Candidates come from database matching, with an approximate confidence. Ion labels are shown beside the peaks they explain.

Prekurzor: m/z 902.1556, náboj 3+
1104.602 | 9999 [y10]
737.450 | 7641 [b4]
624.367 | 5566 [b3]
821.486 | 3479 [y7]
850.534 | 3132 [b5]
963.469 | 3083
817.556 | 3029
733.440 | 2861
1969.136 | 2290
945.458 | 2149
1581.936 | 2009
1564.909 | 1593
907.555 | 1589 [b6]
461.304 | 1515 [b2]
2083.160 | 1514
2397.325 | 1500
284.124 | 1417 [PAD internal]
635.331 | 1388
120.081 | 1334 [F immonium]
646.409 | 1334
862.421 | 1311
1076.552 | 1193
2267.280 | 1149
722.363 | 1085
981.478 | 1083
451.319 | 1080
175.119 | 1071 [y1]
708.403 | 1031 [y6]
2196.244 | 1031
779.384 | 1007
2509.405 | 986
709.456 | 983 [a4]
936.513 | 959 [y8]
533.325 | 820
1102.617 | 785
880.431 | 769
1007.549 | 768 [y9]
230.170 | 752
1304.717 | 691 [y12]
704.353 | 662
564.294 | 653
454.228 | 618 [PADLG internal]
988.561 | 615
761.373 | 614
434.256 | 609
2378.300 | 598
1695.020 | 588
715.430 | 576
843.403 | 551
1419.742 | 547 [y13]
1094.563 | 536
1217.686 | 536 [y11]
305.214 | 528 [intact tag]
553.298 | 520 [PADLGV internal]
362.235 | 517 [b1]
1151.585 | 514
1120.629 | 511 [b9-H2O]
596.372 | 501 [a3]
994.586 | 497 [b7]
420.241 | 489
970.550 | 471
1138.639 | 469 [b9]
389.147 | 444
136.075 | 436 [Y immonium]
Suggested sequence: (+304.21)-GVYIIGSSGFDSIPADLGVLYTR - almost certain, 99%
Mods: a TMTpro tag on the N-terminus; Chemical formula: C118[13C]7H195N27[15N]2O37; Theoretical neutral mass: 2703.4444 Da; Mass error: +0.2 ppm; Cleavages seen: 17 of 22
Apparently also in the isolation window: (+304.21)-DGSASGTTLLEALDC(+57.02)ILPPTRPTDK(+304.21)PLR (4+), giving b3 = 564.294; b4 = 635.331; b5 = 722.363; b6 = 779.384; y4 = 817.556; b7 = 880.431; b8 = 981.478; b9 = 1094.563; y11 = 1581.936; y12 = 1695.020; y15 = 2083.160; y16 = 2196.244; y17 = 2267.280; y19 = 2509.405

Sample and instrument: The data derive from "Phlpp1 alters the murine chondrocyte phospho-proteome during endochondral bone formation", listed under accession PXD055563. organism=Mus musculus. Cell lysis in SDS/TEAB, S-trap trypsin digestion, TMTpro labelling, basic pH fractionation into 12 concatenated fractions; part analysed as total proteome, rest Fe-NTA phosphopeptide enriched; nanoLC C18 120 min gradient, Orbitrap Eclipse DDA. Recorded for this sample: material: chondrocytes; extract: total protein (unenriched); fraction: 01. Enzyme: trypsin.